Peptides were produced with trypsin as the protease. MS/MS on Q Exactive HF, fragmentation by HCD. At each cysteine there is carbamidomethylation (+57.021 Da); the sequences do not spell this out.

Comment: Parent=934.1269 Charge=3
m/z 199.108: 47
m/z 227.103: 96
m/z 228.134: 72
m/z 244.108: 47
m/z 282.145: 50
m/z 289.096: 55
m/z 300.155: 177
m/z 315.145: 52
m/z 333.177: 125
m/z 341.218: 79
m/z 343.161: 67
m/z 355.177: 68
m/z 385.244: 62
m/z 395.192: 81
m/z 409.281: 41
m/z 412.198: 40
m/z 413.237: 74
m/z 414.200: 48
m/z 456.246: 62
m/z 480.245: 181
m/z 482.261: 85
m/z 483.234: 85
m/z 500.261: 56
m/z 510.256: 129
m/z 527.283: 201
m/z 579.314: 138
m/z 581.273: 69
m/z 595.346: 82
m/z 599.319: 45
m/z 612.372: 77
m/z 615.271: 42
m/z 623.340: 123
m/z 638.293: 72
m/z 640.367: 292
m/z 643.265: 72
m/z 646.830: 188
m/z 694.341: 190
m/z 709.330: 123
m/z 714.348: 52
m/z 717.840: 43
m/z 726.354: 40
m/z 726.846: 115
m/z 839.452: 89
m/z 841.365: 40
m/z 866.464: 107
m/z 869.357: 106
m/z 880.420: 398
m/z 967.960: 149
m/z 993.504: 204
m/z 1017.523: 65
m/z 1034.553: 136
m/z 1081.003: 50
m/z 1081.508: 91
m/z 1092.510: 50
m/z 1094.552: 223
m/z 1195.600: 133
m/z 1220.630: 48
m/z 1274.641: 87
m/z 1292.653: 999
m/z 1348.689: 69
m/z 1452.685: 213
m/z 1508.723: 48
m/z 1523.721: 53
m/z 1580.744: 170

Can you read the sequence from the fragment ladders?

The precursor at m/z 934.1269, charge 3+, has a neutral mass of 2799.359 Da.

y ions in order from the C-terminus, measured from water plus a proton (19.018):
y ion 333.177: +314.159 = a gap, perhaps K + W
y ion 480.245: +147.068 = F
y ion 579.314: +99.069 = V
y ion 694.341: +115.027 = D
y ion 880.420: +186.079 = W
y ion 993.504: +113.084 = L/I
y ion 1094.552: +101.048 = T
y ion 1195.600: +101.048 = T
y ion 1292.653: +97.053 = P
y ion 1452.685: +160.032 = C(+57.02)
y ion 1523.721: +71.036 = A
y ion 1580.744: +57.023 = G
Subtracting the last y ion from MH+: 1219.62 = a gap that this step does not resolve

The b ions, taken from the N-terminus, build up from a proton (1.007):
b ion 300.155: +299.148 = a gap, perhaps L/I + W
b ion 413.237: +113.082 = L/I
b ion 527.283: +114.046 = N
b ion 640.367: +113.084 = L/I
b ion 866.464: +226.097 = a gap, perhaps E + P
b ion 1034.553: +168.089 = a gap, perhaps A + P
b ion 1220.630: +186.077 = W
b ion 1348.689: +128.059 = a gap, perhaps Q, or A + G
b ion 1508.723: +160.034 = C(+57.02)

These singly charged ions give only part of the sequence: (299.148 Da)LNL(226.097 Da)(168.089 Da)WGACPTTLWDVF(314.159 Da). I and L are not distinguished.

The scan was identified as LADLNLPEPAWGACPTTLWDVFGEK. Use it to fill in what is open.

LAD weighs 299.148, for the gap of 299.148.
PE weighs 226.095, for the gap of 226.097.
PA weighs 168.090, for the gap of 168.089.
GEK weighs 314.159, for the gap of 314.159.
Peptide mass: 2799.358 Da (calculated).

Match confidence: secure, 99%
What each peak is: 199.108 [internal PT], 227.103 [internal PE], 228.134 [internal LN], 244.108 [internal WG], 282.145 [b3-H2O], 289.096 [internal GAC], 300.155 [b3], 315.145 [internal AWG], 333.177 [y3], 341.218 [internal LNL], 343.161 [internal DLN], 355.177 [internal PAW], 385.244 [a4], 395.192 [internal PEPA], 412.198 [internal PAWG], 413.237 [b4], 414.200 [internal ADLN], 456.246 [internal DLNL], 480.245 [y4], 483.234 [internal PAWGA], 510.256 [b5-NH3], 527.283 [b5], 579.314 [y5], 581.273 [internal PEPAW], 599.319 [internal PTTLW], 612.372 [a6], 623.340 [b6-NH3], 638.293 [internal PEPAWG], 640.367 [b6], 643.265 [internal PAWGAC], 646.830 [y11++], 694.341 [y6], 714.348 [internal PTTLWD], 717.840 [y12-H2O++], 726.846 [y12++], 866.464 [b8], 880.420 [y7], 967.960 [y17++], 993.504 [y8], 1017.523 [b10-NH3], 1034.553 [b10], 1081.003 [y19++], 1081.508 [y19++ isotope], 1094.552 [y9], 1195.600 [y10], 1220.630 [b11], 1274.641 [y11-H2O], 1292.653 [y11], 1348.689 [b13], 1452.685 [y12], 1508.723 [b14], 1523.721 [y13], 1580.744 [y14]